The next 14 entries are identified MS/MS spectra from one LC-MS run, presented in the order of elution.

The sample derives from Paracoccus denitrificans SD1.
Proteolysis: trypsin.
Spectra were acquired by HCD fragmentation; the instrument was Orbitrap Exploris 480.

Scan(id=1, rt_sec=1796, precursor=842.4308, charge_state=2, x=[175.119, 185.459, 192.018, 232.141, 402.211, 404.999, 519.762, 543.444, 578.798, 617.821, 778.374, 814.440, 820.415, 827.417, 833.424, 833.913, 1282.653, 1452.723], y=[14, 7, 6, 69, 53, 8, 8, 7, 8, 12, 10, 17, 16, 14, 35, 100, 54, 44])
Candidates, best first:
* SASRPHSFPAITAEGR (confidence 90%)
Matched intensity: 84%
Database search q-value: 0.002
From protein: Phospho-2-dehydro-3-deoxyheptonate aldolase (Pden_4791, A1BBF8)
Position in protein: 215-230
Organism: Paracoccus denitrificans
Neutral mass: 1682.847 Da
Peaks accounted for:
p-NH3 2+	833.913
y2	232.141
y12	1282.653
b4	402.211
b14	1452.723
p-H2O 2+	833.424
y8	814.440
y1	175.119
b12-H2O 2+	617.821
b10 2+	519.762

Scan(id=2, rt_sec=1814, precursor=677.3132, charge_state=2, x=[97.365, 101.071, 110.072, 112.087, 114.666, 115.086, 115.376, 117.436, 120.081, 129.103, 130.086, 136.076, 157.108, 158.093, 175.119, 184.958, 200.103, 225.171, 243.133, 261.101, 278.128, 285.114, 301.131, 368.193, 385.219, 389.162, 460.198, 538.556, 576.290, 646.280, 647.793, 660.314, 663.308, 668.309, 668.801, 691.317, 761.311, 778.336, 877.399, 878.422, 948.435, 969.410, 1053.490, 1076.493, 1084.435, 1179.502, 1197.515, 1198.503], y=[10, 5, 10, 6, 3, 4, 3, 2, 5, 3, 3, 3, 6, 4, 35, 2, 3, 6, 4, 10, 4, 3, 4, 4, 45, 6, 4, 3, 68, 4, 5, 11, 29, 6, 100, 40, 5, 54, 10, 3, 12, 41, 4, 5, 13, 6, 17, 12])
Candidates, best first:
* RIDYDDVAQCR (confidence 90%)
From protein: Proline--tRNA ligase (proS, A1B1L0)
Position in protein: 236-246
Organism: Paracoccus denitrificans
Neutral mass: 1352.612 Da
Peaks accounted for:
p-NH3 2+	668.801
y5	576.290
b6	778.336
b3	385.219
y8	969.410
y6	691.317
y1	175.119
b5	663.308
y10	1197.515
y9	1084.435
b8	948.435
y2-NH3	261.101
b7	877.399
b10	1179.502
p-H2O 2+	668.309
y1-H2O	157.108
y3-NH3	389.162
immonium R-NH3	112.087
immonium Q	101.071
b6-NH3	761.311
b9	1076.493
y4-NH3	460.198
y1-NH3	158.093
b3-NH3	368.193
y2	278.128
b5-NH3	646.280
AQ internal	200.103
immonium Y	136.076

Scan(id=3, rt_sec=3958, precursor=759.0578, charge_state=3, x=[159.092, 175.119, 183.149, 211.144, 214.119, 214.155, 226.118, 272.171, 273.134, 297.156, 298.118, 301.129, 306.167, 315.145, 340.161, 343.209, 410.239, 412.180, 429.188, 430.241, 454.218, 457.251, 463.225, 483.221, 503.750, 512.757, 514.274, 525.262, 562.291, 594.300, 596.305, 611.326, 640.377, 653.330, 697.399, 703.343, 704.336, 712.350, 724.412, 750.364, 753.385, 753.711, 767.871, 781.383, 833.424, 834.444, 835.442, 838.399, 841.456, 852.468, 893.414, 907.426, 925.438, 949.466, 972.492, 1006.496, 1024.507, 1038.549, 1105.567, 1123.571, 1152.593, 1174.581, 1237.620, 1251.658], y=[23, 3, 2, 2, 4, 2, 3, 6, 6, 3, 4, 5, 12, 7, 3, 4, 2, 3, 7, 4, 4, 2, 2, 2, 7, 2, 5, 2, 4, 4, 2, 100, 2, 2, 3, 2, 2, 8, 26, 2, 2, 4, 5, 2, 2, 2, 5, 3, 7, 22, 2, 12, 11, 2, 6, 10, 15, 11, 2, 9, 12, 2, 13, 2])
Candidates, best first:
* LPAQDAGAGGSVVNWQIPGNAPR (confidence 98%)
Matched intensity: 81%
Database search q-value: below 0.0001
From protein: Alpha-2-macroglobulin domain protein (Pden_2364, A1B4L0)
Position in protein: 660-682
Organism: Paracoccus denitrificans
Neutral mass: 2274.152 Da
Peaks accounted for:
y6	611.326
y7	724.412
immonium W	159.092
y8	852.468
b12	1024.507
b14	1237.620
y10	1152.593
y6 2+	306.167
b11-H2O	907.426
b11	925.438
y9	1038.549
b12-H2O	1006.496
b13	1123.571
NWQ internal	429.188
WQ internal	315.145
y2	272.171
NW-CO internal	273.134
y5	514.274
NW internal	301.129
y8-NH3	835.442
VN internal	214.119
y3	343.209
y6-NH3	594.300
b10	838.399
PAQ internal	297.156
PGNA internal	340.161
y1	175.119
PAQD internal	412.180
y11	1251.658
b6	596.305
y4	457.251
b7	653.330
b2	211.144
PAQDA internal	483.221
b5	525.262
p-NH3 3+	753.385
b13-H2O	1105.567
b4	410.239
b9	781.383
a2	183.149

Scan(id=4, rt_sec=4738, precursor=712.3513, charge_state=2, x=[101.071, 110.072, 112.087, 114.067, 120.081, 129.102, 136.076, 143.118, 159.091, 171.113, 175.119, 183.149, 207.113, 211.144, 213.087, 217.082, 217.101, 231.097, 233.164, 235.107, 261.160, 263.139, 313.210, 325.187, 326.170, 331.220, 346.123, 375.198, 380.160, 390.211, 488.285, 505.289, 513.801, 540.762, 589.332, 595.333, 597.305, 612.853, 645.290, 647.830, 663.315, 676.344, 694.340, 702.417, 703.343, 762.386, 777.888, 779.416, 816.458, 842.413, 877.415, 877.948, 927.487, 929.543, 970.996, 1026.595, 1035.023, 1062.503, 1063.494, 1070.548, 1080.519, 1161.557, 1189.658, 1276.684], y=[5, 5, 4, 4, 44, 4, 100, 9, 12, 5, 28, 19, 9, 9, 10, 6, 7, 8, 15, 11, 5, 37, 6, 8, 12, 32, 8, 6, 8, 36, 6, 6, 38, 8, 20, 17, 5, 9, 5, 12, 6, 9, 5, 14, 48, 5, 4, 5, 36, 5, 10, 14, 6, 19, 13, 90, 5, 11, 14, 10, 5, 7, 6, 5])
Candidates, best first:
* ETIWDVFSDRR (confidence 99%)
Matched intensity: 34%
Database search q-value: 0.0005
From protein: DUF3576 domain-containing protein (Pden_2764, A1B5Q4)
Position in protein: 56-66
Organism: Paracoccus denitrificans
Neutral mass: 1422.688 Da
Peaks accounted for:
p-H2O 2+	703.343
immonium F	120.081
y6 2+	390.211
y2	331.220
y1	175.119
y8-NH3	1063.494
y10 2+	647.830
immonium W	159.091
b3-H2O	326.170
y8-H2O	1062.503
b2-H2O	213.087
y7-NH3	877.415
b2	231.097
y8 2+	540.762
y5-NH3	663.315
y2-H2O	313.210
y9 2+	597.305
y6	779.416
y8	1080.519
b5	645.290
y6-NH3	762.386
immonium R-NH3	112.087

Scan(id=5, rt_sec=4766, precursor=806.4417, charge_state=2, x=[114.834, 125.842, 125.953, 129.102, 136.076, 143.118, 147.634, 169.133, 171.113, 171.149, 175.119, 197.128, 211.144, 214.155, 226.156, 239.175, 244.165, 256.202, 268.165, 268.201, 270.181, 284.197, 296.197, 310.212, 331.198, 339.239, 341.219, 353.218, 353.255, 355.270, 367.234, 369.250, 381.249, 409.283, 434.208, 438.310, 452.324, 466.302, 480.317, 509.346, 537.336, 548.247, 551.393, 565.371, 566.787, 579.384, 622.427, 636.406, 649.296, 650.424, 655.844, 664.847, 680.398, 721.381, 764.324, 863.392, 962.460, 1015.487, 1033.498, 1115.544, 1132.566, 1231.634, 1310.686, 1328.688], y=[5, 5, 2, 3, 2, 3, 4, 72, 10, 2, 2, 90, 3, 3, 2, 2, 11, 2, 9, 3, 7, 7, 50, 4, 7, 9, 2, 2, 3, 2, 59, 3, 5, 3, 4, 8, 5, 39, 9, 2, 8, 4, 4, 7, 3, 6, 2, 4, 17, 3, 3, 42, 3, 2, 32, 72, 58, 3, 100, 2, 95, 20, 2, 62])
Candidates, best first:
* LGIPVVAVVDTNCSPK (confidence 90%)
From protein: Small ribosomal subunit protein uS2 (rpsB, A1B8E9)
Position in protein: 182-197
Organism: Paracoccus denitrificans
Neutral mass: 1610.869 Da
Peaks accounted for:
y10	1033.498
y11	1132.566
PV internal	197.128
y8	863.392
PV-CO internal	169.133
y13	1328.688
GIPV internal	367.234
y9	962.460
PVV internal	296.197
y13 2+	664.847
PVVAV internal	466.302
y7	764.324
y12	1231.634
y6	649.296
y2	244.165
b2	171.113
GIP internal	268.165
b5	480.317
PVVAVV internal	565.371
VVA internal	270.181
y3	331.198
b3	284.197
b6	579.384
a5	452.324
b4	381.249
y5	548.247
a6	551.393
y4	434.208
IPV internal	310.212
a4	353.255
y10-H2O	1015.487
VVAV internal	369.250
IPVV internal	409.283
y13-H2O 2+	655.844
a2	143.118
y11 2+	566.787
IP internal	211.144
y1-H2O	129.102
b7	650.424
y2-H2O	226.156
a7	622.427
a3	256.202
y13-H2O	1310.686
y11-NH3	1115.544

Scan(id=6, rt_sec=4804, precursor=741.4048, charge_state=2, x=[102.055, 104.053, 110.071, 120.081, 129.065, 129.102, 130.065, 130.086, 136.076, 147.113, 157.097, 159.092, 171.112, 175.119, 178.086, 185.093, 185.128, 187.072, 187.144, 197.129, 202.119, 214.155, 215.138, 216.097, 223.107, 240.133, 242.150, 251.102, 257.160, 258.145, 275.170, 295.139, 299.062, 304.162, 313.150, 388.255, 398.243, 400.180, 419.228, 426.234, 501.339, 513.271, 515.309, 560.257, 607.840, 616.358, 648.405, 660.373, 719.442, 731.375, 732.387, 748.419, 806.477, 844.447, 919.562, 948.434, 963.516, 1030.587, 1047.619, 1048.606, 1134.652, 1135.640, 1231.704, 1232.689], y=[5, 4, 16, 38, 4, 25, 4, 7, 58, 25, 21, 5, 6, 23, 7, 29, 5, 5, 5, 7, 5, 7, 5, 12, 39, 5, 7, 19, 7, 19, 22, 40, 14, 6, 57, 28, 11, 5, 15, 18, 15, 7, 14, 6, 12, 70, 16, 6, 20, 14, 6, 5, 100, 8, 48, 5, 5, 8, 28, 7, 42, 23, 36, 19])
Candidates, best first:
* YSPSQISAFILQK (confidence 99%)
Matched intensity: 78%
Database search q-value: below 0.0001
From protein: Chaperone protein DnaK (dnaK, A1B4E9)
Position in protein: 109-121
Organism: Paracoccus denitrificans
Neutral mass: 1480.795 Da
Peaks accounted for:
y7	806.477
y11 2+	616.358
immonium Y	136.076
PSQ internal	313.150
y8	919.562
y10	1134.652
PSQ-H2O internal	295.139
a2	223.107
immonium F	120.081
y11	1231.704
SP internal	185.093
y9	1047.619
y3	388.255
y1	147.113
y1-H2O	129.102
y2	275.170
SP-CO internal	157.097
y6	719.442
y2-NH3	258.145
b2	251.102
PSQI internal	426.234
y5	648.405
ISAF internal	419.228
y4	501.339
y9-H2O 2+	515.309
y11-NH3 2+	607.840
SQ internal	216.097
y9-NH3	1030.587
y1-NH3	130.086
QI internal	242.150
y2-H2O	257.160
QI-CO internal	214.155
SPSQ internal	400.180

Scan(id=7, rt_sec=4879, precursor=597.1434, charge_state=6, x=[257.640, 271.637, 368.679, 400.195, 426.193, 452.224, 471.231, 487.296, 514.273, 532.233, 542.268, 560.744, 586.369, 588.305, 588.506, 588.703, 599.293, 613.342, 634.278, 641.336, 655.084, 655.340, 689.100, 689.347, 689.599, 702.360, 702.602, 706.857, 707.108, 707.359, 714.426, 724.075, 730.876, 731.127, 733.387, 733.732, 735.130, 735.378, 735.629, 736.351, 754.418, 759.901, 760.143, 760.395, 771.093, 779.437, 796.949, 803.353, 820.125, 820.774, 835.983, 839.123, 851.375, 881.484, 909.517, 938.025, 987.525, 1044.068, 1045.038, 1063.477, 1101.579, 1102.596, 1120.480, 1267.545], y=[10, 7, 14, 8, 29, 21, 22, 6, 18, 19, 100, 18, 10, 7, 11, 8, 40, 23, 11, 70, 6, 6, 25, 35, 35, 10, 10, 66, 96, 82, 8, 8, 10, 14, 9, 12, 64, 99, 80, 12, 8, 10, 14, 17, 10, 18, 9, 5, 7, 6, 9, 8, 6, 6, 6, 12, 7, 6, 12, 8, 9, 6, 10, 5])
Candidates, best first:
* GRGEAAVLAHRPDAMILRPSVIFGPDDHFYNR (confidence 90%)
Matched intensity: 34%
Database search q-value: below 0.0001
From protein: NAD-dependent epimerase/dehydratase (Pden_0492, A1AZB0)
Position in protein: 135-166
Organism: Paracoccus denitrificans
Neutral mass: 3576.817 Da
Peaks accounted for:
b6	542.268
b7	641.336
y4	599.293
y6 2+	426.193
a7	613.342
b5	471.231
y3	452.224
y8 2+	532.233
y9 2+	560.744
a6	514.273
y5 2+	368.679
y5	736.351
y10 2+	634.278
y9	1120.480
b22 3+	771.093
b8	754.418
b4	400.195
b24 3+	839.123
b23 3+	820.125
b6 2+	271.637
y6	851.375
y10	1267.545

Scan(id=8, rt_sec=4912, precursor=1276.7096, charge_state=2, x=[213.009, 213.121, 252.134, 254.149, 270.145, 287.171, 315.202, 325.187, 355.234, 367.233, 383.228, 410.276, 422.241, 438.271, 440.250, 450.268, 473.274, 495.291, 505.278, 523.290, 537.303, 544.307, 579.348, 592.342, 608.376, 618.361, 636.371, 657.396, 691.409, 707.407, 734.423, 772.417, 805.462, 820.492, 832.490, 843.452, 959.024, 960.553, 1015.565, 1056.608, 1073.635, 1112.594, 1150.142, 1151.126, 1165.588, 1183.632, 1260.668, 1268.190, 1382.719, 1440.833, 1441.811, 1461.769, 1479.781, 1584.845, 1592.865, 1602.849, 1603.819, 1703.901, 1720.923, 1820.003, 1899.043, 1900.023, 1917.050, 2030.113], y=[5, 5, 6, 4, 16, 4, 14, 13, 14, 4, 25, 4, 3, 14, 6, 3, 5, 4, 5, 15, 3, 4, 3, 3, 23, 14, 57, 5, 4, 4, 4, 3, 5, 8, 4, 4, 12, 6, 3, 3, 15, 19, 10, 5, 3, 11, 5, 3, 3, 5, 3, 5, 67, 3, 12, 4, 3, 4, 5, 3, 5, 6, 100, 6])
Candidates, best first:
* GPVPTAIPVQLPAQAPTAADIAGTPAK (confidence 99%)
Matched intensity: 84%
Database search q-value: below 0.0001
From protein: Excalibur calcium-binding domain-containing protein (Pden_0577, A1AZJ5)
Position in protein: 49-75
Organism: Paracoccus denitrificans
Neutral mass: 2551.405 Da
Peaks accounted for:
y20	1917.050
y16	1479.781
b7	636.371
PTAI internal	383.228
a7	608.376
y12	1112.594
PTA internal	270.145
b6	523.290
b11	1073.635
y3	315.202
b7-H2O	618.361
IPVQ internal	438.271
PVQ internal	325.187
y20 2+	959.024
y17	1592.865
y13	1183.632
y24 2+	1150.142
b10	960.553
PTA-H2O internal	252.134
y20-NH3	1900.023
y21	2030.113
y5	473.274
y18	1720.923
y7	657.396
y20-H2O	1899.043
b6-H2O	505.278
y16-H2O	1461.769
b15	1440.833
b9	832.490
a6	495.291
y9	843.452
b3	254.149
y6	544.307
y18-NH3	1703.901
PVPTAI internal	579.348
b11-NH3	1056.608
y15	1382.719
y8	772.417
y19	1820.003
p-NH3 2+	1268.190
y21 2+	1015.565

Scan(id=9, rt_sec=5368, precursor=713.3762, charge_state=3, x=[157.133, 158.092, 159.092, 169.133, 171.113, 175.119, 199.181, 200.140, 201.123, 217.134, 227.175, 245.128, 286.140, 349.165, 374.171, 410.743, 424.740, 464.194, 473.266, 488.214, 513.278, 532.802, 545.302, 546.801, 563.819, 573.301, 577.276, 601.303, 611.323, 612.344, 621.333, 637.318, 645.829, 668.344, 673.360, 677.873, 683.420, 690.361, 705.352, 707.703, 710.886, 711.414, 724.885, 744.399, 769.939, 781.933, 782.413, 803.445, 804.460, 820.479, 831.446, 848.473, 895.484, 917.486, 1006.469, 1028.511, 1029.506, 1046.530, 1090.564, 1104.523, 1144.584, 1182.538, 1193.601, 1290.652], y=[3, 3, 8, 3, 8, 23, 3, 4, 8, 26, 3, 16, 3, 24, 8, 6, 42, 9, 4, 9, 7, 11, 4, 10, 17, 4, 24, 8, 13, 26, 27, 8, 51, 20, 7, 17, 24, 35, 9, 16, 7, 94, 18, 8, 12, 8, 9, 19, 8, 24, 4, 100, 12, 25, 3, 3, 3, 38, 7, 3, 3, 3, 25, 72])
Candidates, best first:
* RGGEIVVHPFENLLIDCAR (confidence 90%)
From protein: Phosphopantetheine adenylyltransferase (coaD, A1BAJ6)
Position in protein: 65-83
Organism: Paracoccus denitrificans
Neutral mass: 2137.107 Da
Peaks accounted for:
b8	848.473
b7	711.414
y11	1290.652
y11 2+	645.829
b8 2+	424.740
y9	1046.530
y6	690.361
b6	612.344
PF-CO internal	217.134
y8	917.486
y10	1193.601
y5	577.276
y3	349.165
a7	683.420
a8	820.479
y1	175.119
b12 2+	668.344
y7	803.445
b13 2+	724.885
p-NH3 3+	707.703
PF internal	245.128
b11 2+	611.323
b16 2+	895.484
b10 2+	546.801
y12-H2O 2+	705.352
y4	464.194
PFEN internal	488.214
PFE internal	374.171
y11-NH3 2+	637.318
b5	513.278
b9 2+	473.266
b8-NH3	831.446
LL internal	227.175
y1-NH3	158.092
LL-CO internal	199.181
y9-NH3	1029.506
y9-H2O	1028.511

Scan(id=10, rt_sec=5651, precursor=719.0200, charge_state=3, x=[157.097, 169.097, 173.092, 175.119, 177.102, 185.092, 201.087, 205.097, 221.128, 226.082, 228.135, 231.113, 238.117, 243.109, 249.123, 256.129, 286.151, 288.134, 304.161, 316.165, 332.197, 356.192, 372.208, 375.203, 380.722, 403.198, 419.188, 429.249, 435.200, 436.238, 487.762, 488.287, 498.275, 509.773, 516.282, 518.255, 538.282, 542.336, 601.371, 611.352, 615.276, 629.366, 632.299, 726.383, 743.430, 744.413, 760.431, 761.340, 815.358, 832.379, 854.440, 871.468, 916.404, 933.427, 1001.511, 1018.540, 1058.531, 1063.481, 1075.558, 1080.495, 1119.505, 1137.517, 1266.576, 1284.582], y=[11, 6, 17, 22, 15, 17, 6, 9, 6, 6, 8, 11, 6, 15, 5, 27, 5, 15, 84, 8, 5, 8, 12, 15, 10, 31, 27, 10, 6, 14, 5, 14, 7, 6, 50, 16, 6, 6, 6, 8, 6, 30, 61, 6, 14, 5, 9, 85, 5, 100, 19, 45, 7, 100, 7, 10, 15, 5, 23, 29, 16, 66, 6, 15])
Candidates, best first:
* SPAFILNQFGFTAENVDER (confidence 98%)
Matched intensity: 91%
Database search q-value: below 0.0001
From protein: Extracellular solute-binding protein, family 5 (Pden_1248, A1B1F9)
Position in protein: 134-152
Organism: Paracoccus denitrificans
Neutral mass: 2154.038 Da
Peaks accounted for:
y8	933.427
y7	832.379
y6	761.340
y2	304.161
y10	1137.517
y5	632.299
b5	516.282
b8	871.468
b4	403.198
b6	629.366
y9	1080.495
b3	256.129
y3	419.188
b10	1075.558
y1	175.119
b8-NH3	854.440
TA internal	173.092
b2	185.092
y4	518.255
y10-H2O	1119.505
b10-NH3	1058.531
a4	375.203
NQ internal	243.109
y11	1284.582
FG-CO internal	177.102
a5	488.287
a2	157.097
FT-H2O internal	231.113
b9	1018.540
PAFI internal	429.249
FG internal	205.097
PAF internal	316.165
a3	228.135
LNQ internal	356.192
b6-H2O	611.352
y8-NH3	916.404
b5-H2O	498.275
b9-NH3	1001.511
PA internal	169.097
AE internal	201.087
y5-NH3	615.276
b3-H2O	238.117
FT-CO internal	221.128
y11-H2O	1266.576
PAFIL internal	542.336
a6	601.371
b7-NH3	726.383
y7-NH3	815.358
y2-H2O	286.151
AFI internal	332.197
FT internal	249.123

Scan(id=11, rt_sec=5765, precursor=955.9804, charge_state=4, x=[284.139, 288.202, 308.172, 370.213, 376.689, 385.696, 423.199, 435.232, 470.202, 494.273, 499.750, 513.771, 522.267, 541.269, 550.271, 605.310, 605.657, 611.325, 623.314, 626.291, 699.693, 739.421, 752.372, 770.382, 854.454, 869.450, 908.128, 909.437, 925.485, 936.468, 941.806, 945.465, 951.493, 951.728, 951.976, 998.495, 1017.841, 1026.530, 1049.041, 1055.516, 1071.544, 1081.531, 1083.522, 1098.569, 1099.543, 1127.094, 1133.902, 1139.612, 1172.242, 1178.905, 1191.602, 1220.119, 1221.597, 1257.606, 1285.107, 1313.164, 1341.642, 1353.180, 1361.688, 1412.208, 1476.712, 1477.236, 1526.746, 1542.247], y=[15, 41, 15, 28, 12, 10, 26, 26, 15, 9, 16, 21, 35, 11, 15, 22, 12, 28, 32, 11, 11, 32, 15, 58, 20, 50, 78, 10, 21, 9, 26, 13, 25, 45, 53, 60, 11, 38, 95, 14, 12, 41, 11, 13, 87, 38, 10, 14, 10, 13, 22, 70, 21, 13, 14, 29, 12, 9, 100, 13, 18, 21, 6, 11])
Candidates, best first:
* HGLDVTFVETPWGEGVPADRFEEILTADKGHEIR (confidence 99%)
Matched intensity: 88%
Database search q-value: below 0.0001
From protein: L-aspartate--glyoxylate aminotransferase (bhcA, A1B8Z3)
Position in protein: 101-134
Organism: Paracoccus denitrificans
Neutral mass: 3819.892 Da
Peaks accounted for:
y24 2+	1361.688
y18 2+	1049.041
b10	1099.543
y24 3+	908.128
y22 2+	1220.119
b9	998.495
b7	770.382
p-NH3 4+ isotope	951.976
b8	869.450
p-NH3 4+	951.728
b10-H2O	1081.531
y2	288.202
y20 2+	1127.094
y9	1026.530
b5	522.267
b6	623.314
y6	739.421
y23 2+	1313.164
y6 2+	370.213
y5	611.325
y25 3+	941.806
b8 2+	435.232
b4	423.199
b6-H2O	605.310
y21 2+	1191.602
y8	925.485
y9 2+	513.771
y7	854.454
y26 2+	1476.712
b9 2+	499.750
b10 2+	550.271
b3	308.172
b7-H2O	752.372
PW internal	284.139
PWGE internal	470.202
y10	1139.612
b23 2+	1285.107
y19 2+	1098.569
y25 2+	1412.208
b7-H2O 2+	376.689
b24 2+	1341.642
a10	1071.544
b10-H2O 2+	541.269
PWGEGV internal	626.291
y18 3+	699.693
y27 3+	1017.841
b7 2+	385.696
a5	494.273
y24-NH3 2+	1353.180

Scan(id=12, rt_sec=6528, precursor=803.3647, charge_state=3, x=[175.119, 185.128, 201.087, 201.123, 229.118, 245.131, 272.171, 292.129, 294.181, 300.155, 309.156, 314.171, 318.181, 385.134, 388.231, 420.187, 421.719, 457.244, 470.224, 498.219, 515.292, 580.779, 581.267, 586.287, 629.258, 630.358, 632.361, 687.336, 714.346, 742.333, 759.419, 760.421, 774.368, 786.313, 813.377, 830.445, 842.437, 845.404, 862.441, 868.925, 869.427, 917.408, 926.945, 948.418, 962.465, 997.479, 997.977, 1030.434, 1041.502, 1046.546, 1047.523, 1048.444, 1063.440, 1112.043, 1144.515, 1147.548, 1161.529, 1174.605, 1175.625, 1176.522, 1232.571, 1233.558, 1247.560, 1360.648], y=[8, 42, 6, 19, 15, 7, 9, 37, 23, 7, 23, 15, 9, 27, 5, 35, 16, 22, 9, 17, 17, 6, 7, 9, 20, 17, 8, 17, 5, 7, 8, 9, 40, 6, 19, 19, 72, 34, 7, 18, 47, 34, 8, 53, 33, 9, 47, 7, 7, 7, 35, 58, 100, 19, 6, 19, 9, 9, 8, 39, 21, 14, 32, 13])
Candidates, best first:
* AGYQPGDDIMLALDCASTEYFK (confidence 90%)
From protein: Enolase (eno, A1B9D2)
Position in protein: 229-250
Organism: Paracoccus denitrificans
Neutral mass: 2407.072 Da
Peaks accounted for:
y9	1063.440
b10	1048.444
y8	948.418
LA internal	185.128
y6	774.368
y10	1176.522
b3	292.129
b4	420.187
b9	917.408
y7	845.404
y11	1247.560
PGDD internal	385.134
y2	294.181
y3	457.244
b12	1232.571
PGDDIM internal	629.258
DI-CO internal	201.123
PGDDI internal	498.219
y5	687.336
DI internal	229.118
y12	1360.648
b11	1161.529
y4	586.287
ALD internal	300.155
b10-H2O	1030.434
IM internal	245.131
b8-H2O	786.313

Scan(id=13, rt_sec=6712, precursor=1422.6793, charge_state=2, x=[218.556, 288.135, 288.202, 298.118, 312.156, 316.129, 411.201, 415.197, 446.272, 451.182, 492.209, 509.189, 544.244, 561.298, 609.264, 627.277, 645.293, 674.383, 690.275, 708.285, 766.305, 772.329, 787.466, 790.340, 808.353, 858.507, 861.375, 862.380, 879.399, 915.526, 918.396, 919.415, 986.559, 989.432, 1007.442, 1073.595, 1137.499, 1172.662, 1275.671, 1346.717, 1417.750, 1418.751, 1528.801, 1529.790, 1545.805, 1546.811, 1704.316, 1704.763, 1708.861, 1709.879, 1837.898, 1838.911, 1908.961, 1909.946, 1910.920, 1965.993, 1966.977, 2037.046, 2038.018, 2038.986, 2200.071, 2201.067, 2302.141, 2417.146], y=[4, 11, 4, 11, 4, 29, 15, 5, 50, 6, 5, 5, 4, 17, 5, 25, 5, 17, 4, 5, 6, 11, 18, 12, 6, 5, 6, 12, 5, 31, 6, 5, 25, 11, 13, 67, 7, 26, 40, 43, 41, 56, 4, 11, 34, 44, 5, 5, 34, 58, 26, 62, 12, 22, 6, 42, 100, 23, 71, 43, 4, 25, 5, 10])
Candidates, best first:
* EWIDTYAGAEYQAACVSAGALLDSAIR (confidence 90%)
From protein: Aminopyrimidine aminohydrolase (Pden_0035, A1AY08)
Position in protein: 162-188
Organism: Paracoccus denitrificans
Neutral mass: 2843.344 Da
Peaks accounted for:
y11	1073.595
y15 isotope	1418.751
y4	446.272
y16 isotope	1546.811
y14	1346.717
y20	1965.993
y15	1417.750
y13	1275.671
y17	1708.861
y16	1545.805
y9	915.526
b2	316.129
y12	1172.662
y18	1837.898
y10	986.559
b5-H2O	627.277
y7	787.466
y6	674.383
y5	561.298
b3-H2O	411.201
b9	1007.442
y19	1908.961
b6-H2O	790.340
b2-H2O	298.118
a2	288.135
b9-H2O	989.432
b7-H2O	861.375
b8-H2O	918.396
b6	808.353
DTYA internal	451.182
AEYQ internal	492.209
b5	645.293
WID internal	415.197
y8	858.507
b7	879.399
y22	2200.071
y16-NH3	1528.801
y2	288.202
b4	544.244

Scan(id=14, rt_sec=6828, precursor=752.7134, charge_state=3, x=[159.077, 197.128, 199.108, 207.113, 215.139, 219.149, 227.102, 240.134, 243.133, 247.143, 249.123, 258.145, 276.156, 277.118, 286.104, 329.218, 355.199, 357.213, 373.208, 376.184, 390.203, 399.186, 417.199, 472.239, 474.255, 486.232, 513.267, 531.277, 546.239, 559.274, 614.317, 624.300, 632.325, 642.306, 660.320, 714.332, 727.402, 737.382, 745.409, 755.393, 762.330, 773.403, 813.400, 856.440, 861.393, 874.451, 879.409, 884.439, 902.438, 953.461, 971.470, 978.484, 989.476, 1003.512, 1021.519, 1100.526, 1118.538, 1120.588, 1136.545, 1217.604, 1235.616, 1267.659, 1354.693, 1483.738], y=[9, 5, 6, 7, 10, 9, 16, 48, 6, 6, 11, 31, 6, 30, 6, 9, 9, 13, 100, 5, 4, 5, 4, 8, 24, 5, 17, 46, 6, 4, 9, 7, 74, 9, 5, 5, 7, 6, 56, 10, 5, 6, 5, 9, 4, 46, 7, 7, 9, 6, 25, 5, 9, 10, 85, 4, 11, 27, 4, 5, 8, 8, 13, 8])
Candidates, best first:
* ASVVDSTLESFVFEITGTPEK (confidence 99%)
Matched intensity: 91%
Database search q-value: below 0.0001
From protein: Acetolactate synthase small subunit (Pden_2170, A1B418)
Position in protein: 138-158
Organism: Paracoccus denitrificans
Neutral mass: 2255.118 Da
Peaks accounted for:
y3	373.208
y9	1021.519
y6	632.325
y7	745.409
b3-H2O	240.134
y5	531.277
y8	874.451
b3	258.145
FE internal	277.118
y10	1120.588
b10-H2O	971.470
y4	474.255
y5-H2O	513.267
PE internal	227.102
y12	1354.693
b4	357.213
b11-H2O	1118.538
FE-CO internal	249.123
y9-H2O	1003.512
b8-H2O	755.393
TL internal	215.139
FV-CO internal	219.149
y6-H2O	614.317
b2	159.077
y8-H2O	856.440
y3-H2O	355.199
b7-H2O	642.306
b10	989.476
a4	329.218
b9	902.438
y11	1267.659
b5	472.239
b12	1235.616
y13	1483.738
b9-H2O	884.439
y7-H2O	727.402
LE internal	243.133
y2	276.156
FV internal	247.143
b8	773.403
TP internal	199.108
b7	660.320
VFE internal	376.184
b12-H2O	1217.604
TL-H2O internal	197.128
b6	559.274
FEI internal	390.203
DSTL internal	417.199
b11	1136.545